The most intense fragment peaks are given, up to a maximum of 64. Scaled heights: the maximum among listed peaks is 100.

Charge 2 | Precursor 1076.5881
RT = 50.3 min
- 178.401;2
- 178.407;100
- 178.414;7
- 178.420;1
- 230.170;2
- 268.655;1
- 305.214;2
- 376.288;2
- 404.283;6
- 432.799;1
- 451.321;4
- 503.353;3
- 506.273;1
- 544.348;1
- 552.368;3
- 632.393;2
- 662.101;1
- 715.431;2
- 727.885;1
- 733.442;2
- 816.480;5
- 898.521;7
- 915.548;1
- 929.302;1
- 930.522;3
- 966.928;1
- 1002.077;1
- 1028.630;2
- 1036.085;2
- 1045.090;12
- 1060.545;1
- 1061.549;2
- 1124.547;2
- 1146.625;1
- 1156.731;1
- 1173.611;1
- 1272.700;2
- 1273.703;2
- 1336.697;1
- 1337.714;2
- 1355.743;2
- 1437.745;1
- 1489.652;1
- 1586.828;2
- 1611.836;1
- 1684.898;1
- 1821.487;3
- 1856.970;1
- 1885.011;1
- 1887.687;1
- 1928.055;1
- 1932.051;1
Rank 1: (+304.21)-VVETM(+15.99)EDLVTYTK(+304.21) - 0.99
Matched intensity: 26%
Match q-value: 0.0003
Source protein: Vinculin (VCL, P18206)
Species: Homo sapiens
Measured neutral mass: 2151.162 Da
Cleavage: one end was not made by the enzyme
Residues whose order the peaks leave open: E6-D7
Fragment ions:
ion	m/z
y5-NH3	898.521
b1	404.283
y4	816.480
y1	451.321
b2	503.353
y2	552.368
b3	632.393
b7	1124.547
y8 isotope	1273.703
y3	715.431
y6	1028.630
intact tag	305.214
b7-CH4SO isotope	1061.549
a1	376.288
b4	733.442
y8	1272.700
y9-CH4SO	1355.743
y5	915.548
b7-CH4SO	1060.545
y12-CH4SO	1684.898
b9	1336.697
b10	1437.745

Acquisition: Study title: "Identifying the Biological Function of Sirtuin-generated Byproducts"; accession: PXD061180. The sample originates from Homo sapiens. Sample conditions: strain: HCT116; material: cell lysate; extract: soluble fraction after 48-58 °C heat gradient; multiplexed treatments: water control, O-acetyl-ADP-ribose, ADP-ribose, nicotinamide, NAD, AMP (1 mM each). Digest: trypsin. The instrument in this experiment was Orbitrap Fusion Lumos; ions were fragmented by HCD.